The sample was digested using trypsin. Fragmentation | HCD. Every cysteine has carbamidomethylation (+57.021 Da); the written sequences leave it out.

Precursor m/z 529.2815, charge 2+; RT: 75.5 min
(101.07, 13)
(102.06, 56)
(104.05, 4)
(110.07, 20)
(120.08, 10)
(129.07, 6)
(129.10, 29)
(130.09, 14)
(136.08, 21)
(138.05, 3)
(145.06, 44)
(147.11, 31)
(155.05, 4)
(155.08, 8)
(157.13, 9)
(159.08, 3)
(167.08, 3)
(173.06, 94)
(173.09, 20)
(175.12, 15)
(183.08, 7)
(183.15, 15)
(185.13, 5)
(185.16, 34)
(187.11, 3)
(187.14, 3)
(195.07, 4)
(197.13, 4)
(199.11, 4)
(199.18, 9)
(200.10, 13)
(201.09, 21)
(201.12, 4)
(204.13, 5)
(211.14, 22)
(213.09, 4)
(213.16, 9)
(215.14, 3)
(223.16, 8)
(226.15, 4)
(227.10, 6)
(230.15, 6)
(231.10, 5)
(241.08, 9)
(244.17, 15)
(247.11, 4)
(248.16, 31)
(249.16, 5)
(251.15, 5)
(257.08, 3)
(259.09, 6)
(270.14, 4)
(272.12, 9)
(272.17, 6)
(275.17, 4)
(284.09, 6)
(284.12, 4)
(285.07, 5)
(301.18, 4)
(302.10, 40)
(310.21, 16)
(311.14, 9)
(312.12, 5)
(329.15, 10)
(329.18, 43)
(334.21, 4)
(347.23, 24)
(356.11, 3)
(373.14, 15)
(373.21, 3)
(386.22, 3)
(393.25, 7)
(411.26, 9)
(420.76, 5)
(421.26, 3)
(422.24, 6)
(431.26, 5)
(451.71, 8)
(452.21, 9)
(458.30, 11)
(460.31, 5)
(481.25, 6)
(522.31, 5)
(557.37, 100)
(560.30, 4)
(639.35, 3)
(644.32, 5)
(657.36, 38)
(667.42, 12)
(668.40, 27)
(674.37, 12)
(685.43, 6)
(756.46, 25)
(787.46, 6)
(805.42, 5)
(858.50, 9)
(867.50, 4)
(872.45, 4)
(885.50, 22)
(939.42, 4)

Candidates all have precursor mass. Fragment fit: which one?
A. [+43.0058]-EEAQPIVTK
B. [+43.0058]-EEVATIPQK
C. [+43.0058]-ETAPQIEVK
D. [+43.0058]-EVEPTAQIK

The answer is A. b and y ion matches: 11 for A, 6 for B, 3 for C and 5 for D.

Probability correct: 0.99
Explained peaks: 101.07 = immonium Q | 102.06 = immonium E | 129.10 = y1-H2O | 130.09 = y1-NH3 | 145.06 = a1 | 147.11 = y1 | 173.06 = b1 | 173.09 = internal EA-CO | 183.08 = internal EA-H2O | 183.15 = internal PI-CO | 185.16 = internal IV-CO | 200.10 = internal AQ | 201.09 = internal EA | 201.12 = internal VT | 211.14 = internal PI | 213.16 = internal IV | 230.15 = y2-H2O | 248.16 = y2 | 284.09 = b2-H2O | 302.10 = b2 | 310.21 = internal PIV | 311.14 = internal EAQ-H2O | 329.15 = internal EAQ | 334.21 = y6-H2O++ | 347.23 = y3 | 373.14 = b3 | 411.26 = internal PIVT | 460.31 = y4 | 557.37 = y5 | 667.42 = y6-H2O | 668.40 = y6-NH3 | 685.43 = y6 | 756.46 = y7 | 867.50 = y8-H2O | 885.50 = y8